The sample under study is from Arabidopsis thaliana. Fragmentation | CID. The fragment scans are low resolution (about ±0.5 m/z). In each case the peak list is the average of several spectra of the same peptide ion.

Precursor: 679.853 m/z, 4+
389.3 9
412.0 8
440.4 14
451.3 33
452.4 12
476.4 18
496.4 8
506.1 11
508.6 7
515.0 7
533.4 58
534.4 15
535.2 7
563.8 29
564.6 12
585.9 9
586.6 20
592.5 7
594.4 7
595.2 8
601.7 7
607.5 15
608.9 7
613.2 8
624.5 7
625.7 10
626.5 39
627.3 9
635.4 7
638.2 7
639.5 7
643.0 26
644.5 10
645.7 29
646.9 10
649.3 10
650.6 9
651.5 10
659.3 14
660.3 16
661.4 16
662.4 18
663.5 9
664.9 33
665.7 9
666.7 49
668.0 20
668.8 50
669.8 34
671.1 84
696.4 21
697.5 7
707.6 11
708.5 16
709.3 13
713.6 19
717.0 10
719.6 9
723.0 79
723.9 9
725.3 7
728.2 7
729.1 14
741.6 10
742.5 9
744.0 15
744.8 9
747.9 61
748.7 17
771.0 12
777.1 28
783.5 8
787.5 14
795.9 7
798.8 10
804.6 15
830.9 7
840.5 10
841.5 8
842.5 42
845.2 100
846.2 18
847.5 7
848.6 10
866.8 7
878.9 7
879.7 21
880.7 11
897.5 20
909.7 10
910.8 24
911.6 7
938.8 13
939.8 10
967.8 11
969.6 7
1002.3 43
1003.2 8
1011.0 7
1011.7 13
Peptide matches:
1. [iTRAQ8plex]-YK[iTRAQ8plex]DGVLMASDMGGSYGSTLR	very strong, 99%
Modified residues: an iTRAQ 8-plex tag on the N-terminus and an iTRAQ 8-plex tag on K2; Molecular formula: C103[13C]14H190N30[15N]2O37S2; Calculated mass: 2715.3821 Da; Explained intensity: 22%; Protein match: Proteasome subunit beta type-4 (PBG1, Q7DLR9); Protein positions: 39-58; Protein's organism: Arabidopsis thaliana; Order not fixed by the main ion series: Y1-D3, G4-V5, A8-D10, T18-R20
Interpreted peaks:
389.3 y3
476.4 y4
508.6 b3++
515.0 y10++
533.4 y5
534.4 y5 isotope
586.6 b5++
651.5 y13++
696.4 y6
697.5 y6 isotope
717.0 y14++
783.5 y7
840.5 y8
845.2 b10++
897.5 y9
967.8 b13++
1002.3 b14-H2O++
1011.0 b14++